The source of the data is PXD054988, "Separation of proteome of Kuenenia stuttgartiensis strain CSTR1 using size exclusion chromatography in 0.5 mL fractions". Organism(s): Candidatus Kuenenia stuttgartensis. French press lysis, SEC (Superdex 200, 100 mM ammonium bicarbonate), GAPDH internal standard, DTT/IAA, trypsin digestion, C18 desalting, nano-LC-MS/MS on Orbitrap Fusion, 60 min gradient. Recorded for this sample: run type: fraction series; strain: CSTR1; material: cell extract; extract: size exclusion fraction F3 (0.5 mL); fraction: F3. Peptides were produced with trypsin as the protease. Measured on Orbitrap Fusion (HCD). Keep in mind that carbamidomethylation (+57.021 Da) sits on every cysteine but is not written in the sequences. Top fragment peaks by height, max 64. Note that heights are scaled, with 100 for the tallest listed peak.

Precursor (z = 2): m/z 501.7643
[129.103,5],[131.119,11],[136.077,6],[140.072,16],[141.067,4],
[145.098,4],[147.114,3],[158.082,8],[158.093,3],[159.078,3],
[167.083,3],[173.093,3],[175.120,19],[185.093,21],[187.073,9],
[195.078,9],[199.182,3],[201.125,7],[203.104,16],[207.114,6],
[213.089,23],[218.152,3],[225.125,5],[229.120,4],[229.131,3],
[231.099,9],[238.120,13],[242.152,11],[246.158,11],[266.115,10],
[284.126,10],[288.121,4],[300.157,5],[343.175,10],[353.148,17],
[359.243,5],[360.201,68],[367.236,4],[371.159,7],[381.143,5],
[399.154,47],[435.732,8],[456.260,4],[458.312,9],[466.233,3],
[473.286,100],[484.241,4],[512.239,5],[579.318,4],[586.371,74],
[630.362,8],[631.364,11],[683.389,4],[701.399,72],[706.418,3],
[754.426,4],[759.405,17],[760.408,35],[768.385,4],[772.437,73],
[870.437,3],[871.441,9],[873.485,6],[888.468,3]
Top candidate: ETADLINAR (0.99)
Calculated monoisotopic mass: 1001.5142 Da; Precursor error: -0.1 ppm; Share of listed intensity explained: 67%; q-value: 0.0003; From protein: Methyl-accepting chemotaxis protein-like protein (mcp, Q1PXN8); Observed mass: 1001.514 Da
Assignments:
  145.098 internal-TA-CO
  158.093 y1-NH3+
  159.078 internal-AD-CO
  173.093 internal-TA
  175.120 y1+
  187.073 internal-AD
  201.125 internal-DL-CO
  203.104 a2+
  213.089 b2-H2O+
  229.120 internal-DL
  229.131 y2-NH3+
  231.099 b2+
  246.158 y2+
  284.126 b3-H2O+
  288.121 internal-TAD
  300.157 internal-ADL
  343.175 y3-NH3+
  360.201 y3+
  399.154 b4-H2O+
  456.260 y4-NH3+
  473.286 y4+
  512.239 b5-H2O+
  586.371 y5+
  683.389 y6-H2O+
  701.399 y6+
  754.426 y7-H2O+
  772.437 y7+
  873.485 y8+